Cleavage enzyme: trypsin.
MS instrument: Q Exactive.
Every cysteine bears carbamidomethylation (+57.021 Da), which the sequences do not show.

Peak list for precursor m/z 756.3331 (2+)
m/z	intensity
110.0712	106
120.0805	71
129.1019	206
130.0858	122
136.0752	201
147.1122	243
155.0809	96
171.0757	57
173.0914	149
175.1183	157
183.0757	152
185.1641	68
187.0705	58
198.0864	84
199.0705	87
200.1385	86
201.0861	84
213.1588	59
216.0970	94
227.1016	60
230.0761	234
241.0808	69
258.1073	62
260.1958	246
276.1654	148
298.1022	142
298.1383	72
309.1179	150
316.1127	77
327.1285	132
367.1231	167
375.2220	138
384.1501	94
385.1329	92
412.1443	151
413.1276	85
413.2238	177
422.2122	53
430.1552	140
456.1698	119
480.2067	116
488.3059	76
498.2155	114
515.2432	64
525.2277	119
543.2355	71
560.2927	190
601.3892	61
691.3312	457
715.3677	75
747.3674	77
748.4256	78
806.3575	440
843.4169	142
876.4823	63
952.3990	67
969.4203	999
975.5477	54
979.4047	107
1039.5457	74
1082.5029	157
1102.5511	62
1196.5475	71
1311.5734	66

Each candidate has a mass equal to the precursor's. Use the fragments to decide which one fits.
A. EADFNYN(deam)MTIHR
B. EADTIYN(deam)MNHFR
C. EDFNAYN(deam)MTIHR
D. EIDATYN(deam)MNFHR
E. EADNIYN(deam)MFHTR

Selected: E, EADNIYN(deam)MFHTR. Match counts for b and y ions: 5 for A, 5 for B, 1 for C, 1 for D and 14 for E.

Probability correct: 99%
Explained peaks: 175.1183 -> y(1), 276.1654 -> y(2), 413.2238 -> y(3), 560.2927 -> y(4), 691.3312 -> y(5), 806.3575 -> y(6), 969.4203 -> y(7), 1082.5029 -> y(8), 1196.5475 -> y(9), 1311.5734 -> y(10), 201.0861 -> b(2), 316.1127 -> b(3), 430.1552 -> b(4), 543.2355 -> b(5), 952.3990 -> y(7)-17, 183.0757 -> b(2)-18, 298.1022 -> b(3)-18, 412.1443 -> b(4)-18, 413.1276 -> b(4)-17, 525.2277 -> b(5)-18, 173.0914 -> a(2), 515.2432 -> a(5), 187.0705 -> int AD, 230.0761 -> int DN, 110.0712 -> imm(H), 120.0805 -> imm(F), 136.0752 -> imm(Y)